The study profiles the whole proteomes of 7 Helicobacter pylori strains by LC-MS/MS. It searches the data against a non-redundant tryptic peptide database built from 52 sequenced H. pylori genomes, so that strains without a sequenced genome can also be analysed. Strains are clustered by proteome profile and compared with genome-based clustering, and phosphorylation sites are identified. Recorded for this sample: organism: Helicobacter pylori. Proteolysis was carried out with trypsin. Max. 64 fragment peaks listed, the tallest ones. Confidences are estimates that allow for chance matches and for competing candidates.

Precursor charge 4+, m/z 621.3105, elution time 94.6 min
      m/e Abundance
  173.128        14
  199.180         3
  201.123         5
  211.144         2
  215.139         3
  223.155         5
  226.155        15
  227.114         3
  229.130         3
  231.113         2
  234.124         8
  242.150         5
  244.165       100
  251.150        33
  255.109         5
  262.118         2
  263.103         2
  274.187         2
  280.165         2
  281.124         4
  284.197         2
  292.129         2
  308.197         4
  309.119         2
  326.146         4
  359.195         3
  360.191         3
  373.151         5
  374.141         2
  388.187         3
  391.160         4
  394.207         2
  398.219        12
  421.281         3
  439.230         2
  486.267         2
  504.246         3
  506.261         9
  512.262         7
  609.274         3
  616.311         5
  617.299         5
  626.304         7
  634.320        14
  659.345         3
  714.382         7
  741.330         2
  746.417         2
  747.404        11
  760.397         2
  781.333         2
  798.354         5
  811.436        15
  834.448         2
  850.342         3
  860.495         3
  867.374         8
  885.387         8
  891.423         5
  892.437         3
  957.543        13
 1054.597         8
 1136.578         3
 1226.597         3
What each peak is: 244.165 is y2+ +PK; 359.195 is y3+ +D; 506.261 is y4+ +F; 634.320 is y5+ +Q; 747.404 is y6+ +L; 860.495 is y7+ +L; 957.543 is y8+ +P; 1054.597 is y9+ +P; 251.150 is b2+ +LH; 398.219 is b3+ +F; 512.262 is b4+ +N; 626.304 is b5+ +N; 741.330 is b6+ +D; 798.354 is b7+ +G; 885.387 is b8+ +S; 226.155 is y2-H2O+; 616.311 is y5-H2O+; 617.299 is y5-NH3+; 609.274 is b5-NH3+; 781.333 is b7-NH3+; 867.374 is b8-H2O+; 223.155 is a2+; 173.128 is int. SL-CO; 201.123 is int. SL; 211.144 is int. PL; 234.124 is int. FN-CO; 242.150 is int. LQ; 262.118 is int. FN; 263.103 is int. FD; 308.197 is int. PPL; 391.160 is int. QFD; 421.281 is int. PPLL; 504.246 is int. LQFD; 714.382 is int. PLLQFD
First choice: LHFNNDGSLAGM[Carbamidomethyl]NPPLLQFDPK (prob. 0.70); or something else (prob. 0.30)